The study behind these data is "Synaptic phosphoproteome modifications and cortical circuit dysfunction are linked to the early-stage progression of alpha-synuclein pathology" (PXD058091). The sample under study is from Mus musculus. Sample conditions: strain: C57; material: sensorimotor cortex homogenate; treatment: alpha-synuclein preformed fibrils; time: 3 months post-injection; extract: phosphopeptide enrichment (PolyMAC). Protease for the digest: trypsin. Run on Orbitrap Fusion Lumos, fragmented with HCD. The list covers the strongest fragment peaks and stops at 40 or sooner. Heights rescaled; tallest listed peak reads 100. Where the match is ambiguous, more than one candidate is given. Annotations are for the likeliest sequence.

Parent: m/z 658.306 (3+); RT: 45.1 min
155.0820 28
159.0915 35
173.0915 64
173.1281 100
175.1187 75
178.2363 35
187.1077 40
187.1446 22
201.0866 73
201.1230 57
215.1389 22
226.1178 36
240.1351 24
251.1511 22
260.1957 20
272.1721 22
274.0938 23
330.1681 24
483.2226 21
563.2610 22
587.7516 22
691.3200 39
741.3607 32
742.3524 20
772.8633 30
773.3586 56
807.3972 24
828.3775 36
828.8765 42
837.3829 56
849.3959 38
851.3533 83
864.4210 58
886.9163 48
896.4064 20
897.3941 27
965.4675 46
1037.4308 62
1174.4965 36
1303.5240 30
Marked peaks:
mz,ion
175.1187,y1 +R
563.2610,y4 +QME
691.3200,y5 +Q
851.3533,y6 +C[Carbamidomethyl]
1037.4308,y7 +W
1174.4965,y8 +H
587.7516,y8²⁺
1303.5240,y9 +E
772.8633,y11²⁺ +KL
837.3829,y12²⁺ +E
886.9163,y13²⁺ +V
201.0866,b2 +AE
828.3775,y12-H2O²⁺
828.8765,y12-NH3²⁺
173.0915,a2
159.0915,immonium W
Assignment: AEVEKLEHWC[Carbamidomethyl]QQMER (0.99)
PTMs: carbamidomethylation on C10
Calculated monoisotopic mass: 1971.8931 Da
From protein: Disks large-associated protein 3 (Dlgap3, Q6PFD5)
Location: 802-816
Organism: Mus musculus
Stretches of unproven order: A1-E2, K5-L6, Q12-E14